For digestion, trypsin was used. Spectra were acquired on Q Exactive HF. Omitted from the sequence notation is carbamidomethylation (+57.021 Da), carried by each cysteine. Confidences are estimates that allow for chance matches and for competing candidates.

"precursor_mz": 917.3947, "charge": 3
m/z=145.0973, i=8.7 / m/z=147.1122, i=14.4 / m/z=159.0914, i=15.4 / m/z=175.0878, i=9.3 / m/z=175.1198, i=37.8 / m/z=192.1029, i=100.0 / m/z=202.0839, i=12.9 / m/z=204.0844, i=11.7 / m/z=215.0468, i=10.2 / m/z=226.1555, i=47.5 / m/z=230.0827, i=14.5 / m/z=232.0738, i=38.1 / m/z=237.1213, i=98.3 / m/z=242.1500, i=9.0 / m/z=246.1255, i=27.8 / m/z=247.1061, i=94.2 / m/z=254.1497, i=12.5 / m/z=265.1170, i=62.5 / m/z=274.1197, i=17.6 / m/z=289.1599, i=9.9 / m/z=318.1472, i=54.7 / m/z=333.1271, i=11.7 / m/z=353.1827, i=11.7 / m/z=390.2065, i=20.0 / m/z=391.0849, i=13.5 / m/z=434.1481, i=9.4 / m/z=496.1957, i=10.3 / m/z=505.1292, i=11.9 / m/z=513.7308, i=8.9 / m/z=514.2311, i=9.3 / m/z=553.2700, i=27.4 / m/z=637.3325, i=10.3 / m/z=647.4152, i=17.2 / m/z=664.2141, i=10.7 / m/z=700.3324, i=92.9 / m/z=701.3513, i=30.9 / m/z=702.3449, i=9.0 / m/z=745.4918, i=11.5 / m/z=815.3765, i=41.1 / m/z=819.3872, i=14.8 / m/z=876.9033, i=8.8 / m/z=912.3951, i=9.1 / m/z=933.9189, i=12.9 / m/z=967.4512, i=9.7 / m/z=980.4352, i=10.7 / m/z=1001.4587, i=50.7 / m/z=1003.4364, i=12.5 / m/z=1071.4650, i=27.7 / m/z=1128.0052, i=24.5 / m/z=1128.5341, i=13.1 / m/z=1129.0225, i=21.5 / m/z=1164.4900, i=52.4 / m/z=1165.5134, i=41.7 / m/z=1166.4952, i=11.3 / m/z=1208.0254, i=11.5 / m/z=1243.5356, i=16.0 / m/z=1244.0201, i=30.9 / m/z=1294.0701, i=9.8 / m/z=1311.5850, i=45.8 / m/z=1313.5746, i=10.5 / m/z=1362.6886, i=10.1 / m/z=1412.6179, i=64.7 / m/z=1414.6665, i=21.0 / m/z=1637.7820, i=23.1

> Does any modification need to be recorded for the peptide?
None to report.

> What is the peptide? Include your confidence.
* YTACLCDDNPKTFYWDFYTNR [99%]

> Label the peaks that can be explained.
159.0914 Imm-W | 175.1198 y1 | 226.1555 int(PK) | 232.0738 int(AC) | 237.1213 a2 | 247.1061 b2-H2O | 265.1170 b2 | 289.1599 y2 | 318.1472 b3-H2O | 333.1271 int(TAC) | 390.2065 y3 | 496.1957 b4 | 553.2700 y4 | 637.3325 int(PKTFY) | 700.3324 y5 | 815.3765 y6 | 819.3872 y12^2+ | 933.9189 y14^2+ | 1001.4587 y7 | 1071.4650 y16^2+ | 1128.0052 y17^2+ | 1164.4900 y8 | 1208.0254 y18^2+ | 1243.5356 y19^2+ | 1294.0701 y20^2+ | 1311.5850 y9 | 1412.6179 y10 | 1637.7820 y12

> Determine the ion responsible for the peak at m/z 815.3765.
mz=815.3765; ion=y6; description=the last 6 residues (DFYTNR), charge 1+

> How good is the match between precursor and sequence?
The calculated m/z is 917.3932, so the error is +1.7 ppm.

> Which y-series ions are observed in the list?
y1, y2, y3, y4, y5, y6, y7, y8, y9, y10, y12, y14, y16, y17, y18, y19 and y20.